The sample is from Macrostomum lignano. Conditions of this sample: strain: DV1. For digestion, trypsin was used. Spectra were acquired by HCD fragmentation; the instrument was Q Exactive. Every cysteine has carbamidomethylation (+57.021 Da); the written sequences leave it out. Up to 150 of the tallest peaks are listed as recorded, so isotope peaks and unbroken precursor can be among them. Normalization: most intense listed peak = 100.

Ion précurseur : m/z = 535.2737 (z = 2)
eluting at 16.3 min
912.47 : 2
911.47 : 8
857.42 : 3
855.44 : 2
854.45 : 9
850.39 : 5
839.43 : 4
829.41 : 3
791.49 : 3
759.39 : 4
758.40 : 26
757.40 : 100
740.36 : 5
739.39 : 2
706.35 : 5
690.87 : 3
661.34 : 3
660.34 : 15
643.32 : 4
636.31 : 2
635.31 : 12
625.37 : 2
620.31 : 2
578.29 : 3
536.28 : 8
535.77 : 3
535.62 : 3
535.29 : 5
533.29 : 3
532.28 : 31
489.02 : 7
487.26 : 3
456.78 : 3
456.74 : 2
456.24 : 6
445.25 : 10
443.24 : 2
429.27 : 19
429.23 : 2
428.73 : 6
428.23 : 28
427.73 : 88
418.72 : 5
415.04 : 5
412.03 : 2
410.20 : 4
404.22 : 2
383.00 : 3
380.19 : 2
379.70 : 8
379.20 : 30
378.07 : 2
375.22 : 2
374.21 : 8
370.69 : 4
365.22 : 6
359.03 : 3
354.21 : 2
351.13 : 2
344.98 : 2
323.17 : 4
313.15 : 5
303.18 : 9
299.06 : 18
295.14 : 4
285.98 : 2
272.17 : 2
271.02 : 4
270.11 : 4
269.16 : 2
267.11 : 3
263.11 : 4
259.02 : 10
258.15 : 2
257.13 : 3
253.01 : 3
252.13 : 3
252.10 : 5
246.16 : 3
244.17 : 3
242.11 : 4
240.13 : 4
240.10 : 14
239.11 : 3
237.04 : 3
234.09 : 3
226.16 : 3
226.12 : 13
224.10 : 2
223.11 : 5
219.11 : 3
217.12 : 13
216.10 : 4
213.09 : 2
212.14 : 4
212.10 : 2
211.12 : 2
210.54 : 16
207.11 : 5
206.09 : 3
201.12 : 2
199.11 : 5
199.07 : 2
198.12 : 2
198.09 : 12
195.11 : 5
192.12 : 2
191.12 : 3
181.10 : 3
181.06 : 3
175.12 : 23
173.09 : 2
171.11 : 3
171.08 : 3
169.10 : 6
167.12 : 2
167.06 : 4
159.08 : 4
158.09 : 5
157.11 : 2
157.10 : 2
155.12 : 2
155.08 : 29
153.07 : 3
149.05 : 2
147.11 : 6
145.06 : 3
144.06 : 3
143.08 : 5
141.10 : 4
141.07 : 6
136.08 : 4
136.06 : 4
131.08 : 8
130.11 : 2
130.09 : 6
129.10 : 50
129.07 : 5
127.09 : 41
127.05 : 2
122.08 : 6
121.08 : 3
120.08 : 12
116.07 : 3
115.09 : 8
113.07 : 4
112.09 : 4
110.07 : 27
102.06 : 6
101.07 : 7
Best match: ASGPPQSAAGAR, 0.99
Modified residues: none; Molecular formula: C43H72N16O16; Monoisotopic mass: 1068.5312 Da; Matched intensity: 57%; Cleavages seen: 10 of 11; Precursor neutral mass: 1068.533 Da
Assigned peaks: 101.07 = imm. Q, 112.09 = imm. R-NH3, 115.09 = internal AA-CO, 127.05 = internal SG-H2O, 127.09 = internal GP-CO, 129.07 = internal AG, 131.08 = a2, 141.07 = b2-H2O, 143.08 = internal AA, 145.06 = internal SG, 155.08 = internal GP, 157.11 = y1-H2O, 158.09 = y1-NH3, 159.08 = b2, 167.12 = internal PP-CO, 175.12 = y1, 195.11 = internal PP, 198.09 = b3-H2O, 198.12 = internal PQ-CO, 216.10 = b3, 224.10 = internal SGP-H2O, 226.12 = internal PQ, 242.11 = internal SGP, 246.16 = y2, 252.13 = internal GPP, 295.14 = b4-H2O, 303.18 = y3, 313.15 = b4, 323.17 = internal PPQ, 370.69 = y8-NH3^2, 374.21 = y4, 375.22 = y4 iso1, 379.20 = y8^2, 379.70 = y8^2 iso1, 380.19 = internal GPPQ, 410.20 = b5, 418.72 = y9-H2O^2, 427.73 = y9^2, 428.23 = y9^2 iso1, 428.73 = y9^2 iso2, 429.23 = y9^2 iso3, 445.25 = y5, 456.24 = y10^2, 456.74 = y10^2 iso1, 532.28 = y6, 533.29 = y6 iso1, 643.32 = y7-NH3, 660.34 = y7, 661.34 = y7 iso1, 739.39 = y8-H2O, 740.36 = y8-NH3, 757.40 = y8, 758.40 = y8 iso1, 854.45 = y9, 911.47 = y10